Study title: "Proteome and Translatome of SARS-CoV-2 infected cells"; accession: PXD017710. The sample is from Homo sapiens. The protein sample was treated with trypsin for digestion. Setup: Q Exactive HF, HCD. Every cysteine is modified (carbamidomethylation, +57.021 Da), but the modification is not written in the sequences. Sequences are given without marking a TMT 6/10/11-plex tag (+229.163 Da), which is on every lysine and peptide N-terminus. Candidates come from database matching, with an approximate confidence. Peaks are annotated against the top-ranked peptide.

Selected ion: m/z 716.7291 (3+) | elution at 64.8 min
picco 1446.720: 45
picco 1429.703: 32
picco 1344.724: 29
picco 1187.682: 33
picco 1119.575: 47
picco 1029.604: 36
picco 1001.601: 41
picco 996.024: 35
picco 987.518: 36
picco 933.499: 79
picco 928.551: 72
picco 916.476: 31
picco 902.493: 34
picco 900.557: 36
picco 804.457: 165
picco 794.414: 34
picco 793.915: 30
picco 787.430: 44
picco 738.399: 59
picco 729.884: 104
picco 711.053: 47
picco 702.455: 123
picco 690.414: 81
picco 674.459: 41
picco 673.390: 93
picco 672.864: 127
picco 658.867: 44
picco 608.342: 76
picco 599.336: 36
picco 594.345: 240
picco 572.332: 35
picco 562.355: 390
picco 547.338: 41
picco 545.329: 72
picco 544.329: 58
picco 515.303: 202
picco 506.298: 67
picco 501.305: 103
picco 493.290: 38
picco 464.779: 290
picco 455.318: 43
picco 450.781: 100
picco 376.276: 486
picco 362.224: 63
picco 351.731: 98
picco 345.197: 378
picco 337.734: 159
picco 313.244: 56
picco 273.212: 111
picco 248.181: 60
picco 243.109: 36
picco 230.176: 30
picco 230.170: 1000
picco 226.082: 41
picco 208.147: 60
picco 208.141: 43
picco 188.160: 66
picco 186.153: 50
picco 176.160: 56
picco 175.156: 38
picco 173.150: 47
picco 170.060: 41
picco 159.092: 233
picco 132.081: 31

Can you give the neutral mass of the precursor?
Multiplying (m/z − 1.00728) by 3 gives a neutral mass of 2147.165 Da.

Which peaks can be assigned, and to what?
376.276 y1 +K
562.355 y2 +W
690.414 y3 +Q
804.457 y4 +N
933.499 y5 +E
1119.575 y6 +W
1446.720 y9 +PET
902.493 y10^2 +K
345.197 b1 +D
702.455 b2 +K
351.731 b2^2
928.551 b4 +PE
464.779 b4^2
1029.604 b5 +T
515.303 b5^2
608.342 b6^2 +W
1344.724 b7 +E
672.864 b7^2
729.884 b8^2 +N
793.915 b9^2 +Q
545.329 y2-NH3
673.390 y3-NH3
787.430 y4-NH3
916.476 y5-NH3
1429.703 y9-NH3
506.298 b5-H2O^2
599.336 b6-H2O^2
674.459 a2
900.557 a4
1001.601 a5
711.053 precursor-NH3^3
243.109 internal-NQ
455.318 internal-KP
159.092 imm W
230.170 tag ion
794.414 b9^2 isotope

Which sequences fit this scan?
DKPETWENQWK
Estimated probability: 0.99

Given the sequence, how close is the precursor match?
Since the calculated m/z is 716.7279, the error works out to +1.6 ppm.

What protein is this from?
Methylsterol monooxygenase 1 (MSMO1, Q15800), residues 86 to 96.

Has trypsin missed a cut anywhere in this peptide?
No site was missed.

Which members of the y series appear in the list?
y1, y2, y3, y4, y5, y6, y9 and y10.